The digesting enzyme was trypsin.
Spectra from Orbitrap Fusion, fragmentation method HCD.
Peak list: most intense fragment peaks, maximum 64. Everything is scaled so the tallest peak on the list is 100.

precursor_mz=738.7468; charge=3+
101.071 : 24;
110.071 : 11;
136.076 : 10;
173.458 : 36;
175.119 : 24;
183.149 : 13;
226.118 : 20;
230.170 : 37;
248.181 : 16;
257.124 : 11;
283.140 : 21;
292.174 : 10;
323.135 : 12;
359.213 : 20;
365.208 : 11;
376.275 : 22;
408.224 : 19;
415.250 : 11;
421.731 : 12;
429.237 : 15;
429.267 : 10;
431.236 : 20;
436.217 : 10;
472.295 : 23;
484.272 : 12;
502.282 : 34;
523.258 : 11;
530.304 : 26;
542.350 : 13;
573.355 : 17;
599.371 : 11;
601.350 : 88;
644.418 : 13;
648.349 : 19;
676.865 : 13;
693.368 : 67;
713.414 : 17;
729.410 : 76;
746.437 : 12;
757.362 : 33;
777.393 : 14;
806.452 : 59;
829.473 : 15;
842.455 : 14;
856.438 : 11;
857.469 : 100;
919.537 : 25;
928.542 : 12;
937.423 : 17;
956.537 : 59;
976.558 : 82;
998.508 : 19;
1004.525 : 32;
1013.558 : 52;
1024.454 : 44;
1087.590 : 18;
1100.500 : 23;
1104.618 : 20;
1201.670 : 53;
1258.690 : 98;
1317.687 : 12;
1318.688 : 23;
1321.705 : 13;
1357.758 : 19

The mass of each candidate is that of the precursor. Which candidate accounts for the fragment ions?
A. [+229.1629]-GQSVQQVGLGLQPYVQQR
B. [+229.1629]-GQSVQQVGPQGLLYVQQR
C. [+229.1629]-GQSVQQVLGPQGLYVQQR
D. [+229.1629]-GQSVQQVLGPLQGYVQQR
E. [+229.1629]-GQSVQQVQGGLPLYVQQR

B
Ion types: b and y; matched: 14 for A, 18 for B, 13 for C, 12 for D and 13 for E.

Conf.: 99%
Ions assigned:
175.119  y1
431.236  y3
530.304  y4
693.368  y5
806.452  y6
919.537  y7
976.558  y8
1104.618  y9
1201.670  y10
1258.690  y11
1357.758  y12
415.250  b2
502.282  b3
601.350  b4
729.410  b5
857.469  b6
956.537  b7
1013.558  b8
1087.590  y9-NH3
484.272  b3-H2O
573.355  a4
829.473  a6
928.542  a7
226.118  int. PQ
257.124  int. QQ
283.140  int. GPQ
101.071  imm. Q
136.076  imm. Y
230.170  intact tag